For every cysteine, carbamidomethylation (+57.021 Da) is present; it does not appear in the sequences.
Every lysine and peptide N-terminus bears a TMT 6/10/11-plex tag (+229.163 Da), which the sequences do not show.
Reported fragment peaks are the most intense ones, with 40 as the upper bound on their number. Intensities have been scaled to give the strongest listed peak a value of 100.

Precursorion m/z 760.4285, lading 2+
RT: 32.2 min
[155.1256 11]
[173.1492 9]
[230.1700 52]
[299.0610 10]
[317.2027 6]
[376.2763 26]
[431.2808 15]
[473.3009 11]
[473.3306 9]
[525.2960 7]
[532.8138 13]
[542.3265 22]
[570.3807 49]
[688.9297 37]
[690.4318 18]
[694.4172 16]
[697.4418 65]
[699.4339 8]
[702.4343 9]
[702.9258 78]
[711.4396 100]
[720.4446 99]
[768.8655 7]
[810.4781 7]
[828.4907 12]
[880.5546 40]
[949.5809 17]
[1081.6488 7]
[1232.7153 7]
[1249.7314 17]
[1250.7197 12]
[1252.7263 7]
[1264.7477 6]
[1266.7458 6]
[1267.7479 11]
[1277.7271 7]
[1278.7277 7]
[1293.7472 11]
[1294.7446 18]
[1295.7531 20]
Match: SRS[+79.9663]PGRPPK
Est. probability: 0.99
Alternatives: none
Modified residues: phosphorylation on S3
Chemical formula: C57[13C]8H113N18[15N]2O19P
Calculated monoisotopic mass: 1518.8438 Da
Mass error: -0.9 ppm
Matched intensity: 37%
From protein: Delta(14)-sterol reductase LBR (LBR, Q14739)
Residues: 84-92
Peaks accounted for: 230.17 -> tag ion | 317.20 -> b1+ | 376.28 -> y1+ | 473.30 -> b2+ | 473.33 -> y2+ | 542.33 -> b3-H3PO4+ | 570.38 -> y3+ | 711.44 -> parent-H3PO4++ | 880.55 -> y6+ | 949.58 -> y7-H3PO4+

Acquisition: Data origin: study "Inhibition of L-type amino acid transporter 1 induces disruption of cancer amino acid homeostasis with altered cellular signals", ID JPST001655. Organism(s): Homo sapiens. Phosphoproteomics of three human biliary tract cancer cell lines treated briefly with the LAT1 inhibitor JPH203 versus untreated controls. Cells were treated for 15 or 30 minutes to find immediate phosphorylation signaling changes. The digest was prepared with trypsin. Instrument | Q Exactive.